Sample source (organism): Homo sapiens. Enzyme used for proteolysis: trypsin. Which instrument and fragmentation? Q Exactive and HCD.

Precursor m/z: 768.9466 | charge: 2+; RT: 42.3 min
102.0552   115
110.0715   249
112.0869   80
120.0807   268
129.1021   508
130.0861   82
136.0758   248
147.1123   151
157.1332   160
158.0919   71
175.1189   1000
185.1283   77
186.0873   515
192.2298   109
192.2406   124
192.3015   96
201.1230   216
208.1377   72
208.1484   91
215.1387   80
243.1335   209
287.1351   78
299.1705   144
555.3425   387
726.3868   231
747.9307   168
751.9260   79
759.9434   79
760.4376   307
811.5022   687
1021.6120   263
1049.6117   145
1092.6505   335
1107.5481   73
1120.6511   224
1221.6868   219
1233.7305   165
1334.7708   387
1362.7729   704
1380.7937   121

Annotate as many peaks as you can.
y1 at 175.1189, y7 at 811.5022, y10++ at 555.3425, b2 at 186.0873, b3 at 299.1705, b7 at 726.3868, b10 at 1049.6117, b11 at 1120.6511, b12 at 1233.7305, b13 at 1362.7729, y2-NH3 at 287.1351, y9-NH3 at 1021.6120, y10-NH3 at 1092.6505, y11-NH3 at 1221.6868, y12-NH3 at 1334.7708, a2 at 158.0919, precursor-H2O++ at 759.9434, precursor-NH3++ at 760.4376, int LA-CO at 157.1332, int LA at 185.1283, int LE-CO at 215.1387, int LE at 243.1335, imm E at 102.0552, imm R-NH3 at 112.0869

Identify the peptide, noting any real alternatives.
GQLEAARPLLALER
Conf.: almost certain, 99%